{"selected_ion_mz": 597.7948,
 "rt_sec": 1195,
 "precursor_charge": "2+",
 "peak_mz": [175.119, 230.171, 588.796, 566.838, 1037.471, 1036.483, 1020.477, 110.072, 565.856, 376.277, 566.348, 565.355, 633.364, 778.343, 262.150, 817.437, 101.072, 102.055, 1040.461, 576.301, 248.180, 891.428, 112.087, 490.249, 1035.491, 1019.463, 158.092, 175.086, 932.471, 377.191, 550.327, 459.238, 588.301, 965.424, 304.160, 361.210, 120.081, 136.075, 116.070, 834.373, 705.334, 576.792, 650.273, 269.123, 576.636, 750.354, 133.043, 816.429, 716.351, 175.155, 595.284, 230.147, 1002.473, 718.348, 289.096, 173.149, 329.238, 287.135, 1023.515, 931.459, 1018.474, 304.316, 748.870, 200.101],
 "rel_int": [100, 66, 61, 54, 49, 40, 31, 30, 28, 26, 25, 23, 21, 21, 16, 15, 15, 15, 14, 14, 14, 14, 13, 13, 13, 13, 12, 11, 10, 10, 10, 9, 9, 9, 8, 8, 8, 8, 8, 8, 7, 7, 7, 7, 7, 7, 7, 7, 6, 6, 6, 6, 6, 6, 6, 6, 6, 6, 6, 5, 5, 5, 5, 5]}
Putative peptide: [TMT6plex]-MEC[Carbamidomethyl]QLER - confident, 98%
Formula: C45[13C]4H84N13[15N]O16S2
Measured neutral mass: 1193.575 Da
Order taken from the database: none
Fragment matches: 175.119 -> y1; 230.171 -> cleaved tag; 588.796 -> precursor-H2O(2+); 1020.477 -> b6; 778.343 -> b4; 101.072 -> imm. Q; 102.055 -> imm. E; 891.428 -> b5; 112.087 -> imm. R-NH3; 490.249 -> b2; 158.092 -> y1-NH3; 304.160 -> y2; 361.210 -> b1; 834.373 -> y6; 705.334 -> y5; 650.273 -> b3; 133.043 -> imm. C(cam); 1002.473 -> b6-H2O; 287.135 -> y2-NH3

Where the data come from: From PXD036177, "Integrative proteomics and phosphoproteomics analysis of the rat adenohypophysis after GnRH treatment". Derived from Rattus norvegicus. Experimental condition: material: adenohypophysis; multiplexed conditions: negative control and GnRH (gonadorelin) treated. Proteolysis: trypsin. These are HCD spectra acquired on Q Exactive HF.